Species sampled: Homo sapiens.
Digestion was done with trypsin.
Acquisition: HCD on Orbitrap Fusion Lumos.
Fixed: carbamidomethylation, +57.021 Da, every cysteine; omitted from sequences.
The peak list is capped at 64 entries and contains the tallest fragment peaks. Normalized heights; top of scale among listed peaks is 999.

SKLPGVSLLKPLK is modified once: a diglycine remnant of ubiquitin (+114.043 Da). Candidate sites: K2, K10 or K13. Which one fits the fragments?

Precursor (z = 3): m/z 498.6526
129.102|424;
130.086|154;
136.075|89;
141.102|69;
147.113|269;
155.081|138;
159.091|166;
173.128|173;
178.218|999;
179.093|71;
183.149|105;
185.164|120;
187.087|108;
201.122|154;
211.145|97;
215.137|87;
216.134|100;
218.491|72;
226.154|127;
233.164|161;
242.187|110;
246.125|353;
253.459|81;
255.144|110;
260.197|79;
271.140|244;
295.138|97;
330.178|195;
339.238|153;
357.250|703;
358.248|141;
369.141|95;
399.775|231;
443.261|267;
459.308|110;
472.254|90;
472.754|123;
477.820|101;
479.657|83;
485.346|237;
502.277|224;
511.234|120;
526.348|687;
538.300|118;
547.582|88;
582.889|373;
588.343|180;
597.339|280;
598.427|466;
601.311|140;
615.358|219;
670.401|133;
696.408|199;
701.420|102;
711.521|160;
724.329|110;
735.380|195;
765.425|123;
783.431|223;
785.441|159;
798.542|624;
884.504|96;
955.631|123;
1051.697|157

SK[GG]LPGVSLLKPLK, with K2 as the site. The signal assigned to y10 2+ at 526.348, y5 at 598.427 and y7 at 798.542 is compatible with K2 and not with K10. The ion evidence from y3 at 357.250, y10 2+ at 526.348 and y7 at 798.542 matches a modified K2 and not a modification on K13.

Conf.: firm, 99%
Fragment ions: y1 at 147.113, y2 at 260.197, y3 at 357.250, y4 at 485.346, y5 at 598.427, y6 at 711.521, y7 at 798.542, y7 2+ at 399.775, y9 2+ at 477.820, y10 at 1051.697, y10 2+ at 526.348, y11 2+ at 582.889, b2 at 330.178, b3 at 443.261, b5 at 597.339, b6 at 696.408, b7 at 783.431, y1-H2O at 129.102, y1-NH3 at 130.086, y2-H2O at 242.187, y3-H2O at 339.238, b7-H2O at 765.425, internal PG at 155.081, internal SL-CO at 173.128, internal LP-CO at 183.149, internal SL at 201.122, internal LP at 211.145, internal KP at 226.154